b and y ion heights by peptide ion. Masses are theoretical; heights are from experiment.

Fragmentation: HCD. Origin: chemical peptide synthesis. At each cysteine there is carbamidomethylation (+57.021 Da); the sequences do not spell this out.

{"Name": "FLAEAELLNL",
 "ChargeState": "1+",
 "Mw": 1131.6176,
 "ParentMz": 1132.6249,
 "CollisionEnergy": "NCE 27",
 "peak_list": [[246.145,720,"y2"],[261.160,1163,"b2"],[332.197,1283,"b3"],[359.229,381,"y3"],[461.239,2690,"b4"],[472.313,282,"y4"],[532.277,2637,"b5"],[601.356,209,"y5"],[661.319,8281,"b6"],[672.393,228,"y6"],[774.403,10000,"b7"],[872.472,308,"y8"],[887.487,3210,"b8"],[1001.530,901,"b9"]]}

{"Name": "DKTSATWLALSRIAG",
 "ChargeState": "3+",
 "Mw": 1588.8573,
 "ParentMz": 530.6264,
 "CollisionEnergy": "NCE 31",
 "peak_list": [[147.076,620,"y2"],[173.092,222,"b3(2+)"],[244.129,522,"b2"],[308.692,340,"y6(2+)"],[345.177,215,"b3"],[395.690,547,"b7(2+)"],[416.262,797,"y4"],[432.209,165,"b4"],[452.232,412,"b8(2+)"],[487.751,266,"b9(2+)"],[503.294,4702,"y5"],[604.294,1642,"b6"],[616.378,5605,"y6"],[665.859,1022,"b12(2+)"],[687.415,10000,"y7"],[722.401,238,"b13(2+)"],[790.373,3745,"b7"],[800.499,1694,"y8"],[903.457,783,"b8"],[974.494,731,"b9"],[986.578,116,"y9"]]}

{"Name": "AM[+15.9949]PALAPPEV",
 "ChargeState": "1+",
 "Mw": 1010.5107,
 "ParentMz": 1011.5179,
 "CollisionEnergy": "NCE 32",
 "peak_list": [[219.080,434,"b2"],[247.129,52,"y2"],[316.133,207,"b3"],[344.182,1420,"y3"],[387.170,597,"b4"],[441.234,10000,"y4"],[500.254,518,"b5"],[512.271,396,"y5"],[571.291,620,"b6"],[668.344,64,"b7"],[793.445,181,"y8"]]}

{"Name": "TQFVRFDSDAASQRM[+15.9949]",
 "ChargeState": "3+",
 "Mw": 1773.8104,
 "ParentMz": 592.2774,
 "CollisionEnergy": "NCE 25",
 "peak_list": [[166.053,1130,"y1"],[225.610,44,"y3(2+)"],[230.114,4253,"b2"],[269.126,429,"y4(2+)"],[304.645,463,"y5(2+)"],[316.679,81,"b5(2+)"],[322.154,263,"y2"],[340.163,262,"y6(2+)"],[377.182,497,"b3"],[397.677,39,"y7(2+)"],[441.193,73,"y8(2+)"],[447.727,245,"b7(2+)"],[450.213,847,"y3"],[476.250,100,"b4"],[491.243,113,"b8(2+)"],[537.245,2661,"y4"],[548.757,1289,"b9(2+)"],[572.240,52,"y10(2+)"],[584.275,1001,"b10(2+)"],[608.282,2031,"y5"],[619.794,248,"b11(2+)"],[632.352,156,"b5"],[650.291,591,"y11(2+)"],[663.310,72,"b12(2+)"],[679.319,788,"y6"],[699.825,1615,"y12(2+)"],[727.339,47,"b13(2+)"],[773.359,10000,"y13(2+)"],[779.420,50,"b6"],[794.346,266,"y7"],[805.390,311,"b14(2+)"],[837.389,232,"y14(2+)"],[881.378,207,"y8"],[894.447,161,"b7"],[981.479,130,"b8"],[1096.506,338,"b9"],[1167.543,229,"b10"],[1238.580,79,"b11"]]}

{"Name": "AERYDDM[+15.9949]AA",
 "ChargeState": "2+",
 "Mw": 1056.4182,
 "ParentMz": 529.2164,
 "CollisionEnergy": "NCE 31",
 "peak_list": [[161.092,2031,"y2"],[201.087,417,"b2"],[357.188,735,"b3"],[375.656,2017,"b6(2+)"],[449.174,2386,"b7(2+)"],[635.278,1071,"b5"],[750.305,10000,"b6"],[897.341,5649,"b7"],[968.378,576,"b8"]]}

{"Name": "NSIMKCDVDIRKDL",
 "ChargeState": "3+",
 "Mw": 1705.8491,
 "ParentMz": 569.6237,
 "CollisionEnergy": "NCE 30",
 "peak_list": [[132.102,2603,"y1"],[202.082,3679,"b2"],[247.129,1874,"y2"],[315.166,1652,"b3"],[322.708,6440,"y5(2+)"],[429.756,4536,"y7(2+)"],[531.325,1208,"y4"],[567.285,2561,"y9(2+)"],[631.332,4949,"y10(2+)"],[644.409,2795,"y5"],[696.852,10000,"y11(2+)"],[753.394,5020,"y12(2+)"],[759.436,2842,"y6"],[788.385,1322,"b13(2+)"],[796.910,3762,"y13(2+)"],[849.359,1724,"b7"],[973.531,1165,"y8"],[1133.562,1952,"y9"]]}

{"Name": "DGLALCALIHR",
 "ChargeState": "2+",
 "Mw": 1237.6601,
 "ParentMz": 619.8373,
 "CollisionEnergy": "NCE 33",
 "peak_list": [[173.056,626,"b2"],[175.119,2578,"y1"],[286.140,8018,"b3"],[312.178,2732,"y2"],[357.177,4661,"b4"],[385.211,1028,"y6(2+)"],[425.262,2399,"y3"],[441.753,1417,"y7(2+)"],[470.261,743,"b5"],[477.271,2273,"y8(2+)"],[533.813,511,"y9(2+)"],[538.346,1865,"y4"],[562.324,594,"y10(2+)"],[609.383,3960,"y5"],[630.292,199,"b6"],[701.329,466,"b7"],[769.414,10000,"y6"],[814.413,339,"b8"],[882.498,6572,"y7"],[927.497,56,"b9"],[953.535,5083,"y8"],[1064.556,115,"b10"],[1066.619,95,"y9"]]}

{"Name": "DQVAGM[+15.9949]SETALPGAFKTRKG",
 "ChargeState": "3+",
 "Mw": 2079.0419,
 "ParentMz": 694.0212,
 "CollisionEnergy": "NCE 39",
 "peak_list": [[204.134,214,"y2"],[244.093,9131,"b2"],[343.161,1481,"b3"],[360.235,239,"y3"],[414.198,179,"b4"],[461.283,749,"y4"],[481.283,1796,"y9(2+)"],[537.825,146,"y10(2+)"],[589.378,693,"y5"],[623.867,218,"y12(2+)"],[736.446,659,"y6"],[807.484,331,"y7"],[864.505,1284,"y8"],[961.558,10000,"y9"],[1074.642,1353,"y10"],[1145.679,1162,"y11"],[1246.727,991,"y12"],[1375.769,241,"y13"],[1462.801,336,"y14"]]}

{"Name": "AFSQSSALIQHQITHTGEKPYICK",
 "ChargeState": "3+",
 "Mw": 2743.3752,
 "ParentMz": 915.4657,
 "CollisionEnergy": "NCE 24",
 "peak_list": [[147.113,883,"y1"],[219.113,3948,"b2"],[306.145,1375,"b3"],[307.143,3299,"y2"],[420.228,565,"y3"],[434.203,961,"b4"],[521.235,1440,"b5"],[608.267,983,"b6"],[616.808,2227,"y10(2+)"],[667.332,1955,"y11(2+)"],[679.305,993,"b7"],[680.344,2576,"y5"],[723.874,906,"y12(2+)"],[787.903,1243,"y13(2+)"],[792.389,1274,"b8"],[825.423,1603,"b15(2+)"],[856.433,3195,"y14(2+)"],[875.947,2216,"b16(2+)"],[904.458,2347,"b17(2+)"],[905.473,1144,"b9"],[920.462,5138,"y15(2+)"],[968.979,1142,"b18(2+)"],[977.004,5134,"y16(2+)"],[994.503,1649,"y8"],[1033.027,912,"b19(2+)"],[1033.531,7812,"b10"],[1033.546,7812,"y17(2+)"],[1069.065,4996,"y18(2+)"],[1095.550,1282,"y9"],[1112.581,6701,"y19(2+)"],[1156.097,10000,"y20(2+)"],[1163.085,817,"b21(2+)"],[1219.627,2216,"b22(2+)"],[1220.126,4820,"y21(2+)"],[1232.609,632,"y10"],[1263.642,6581,"y22(2+)"],[1299.642,1071,"b23(2+)"],[1333.657,558,"y11"]]}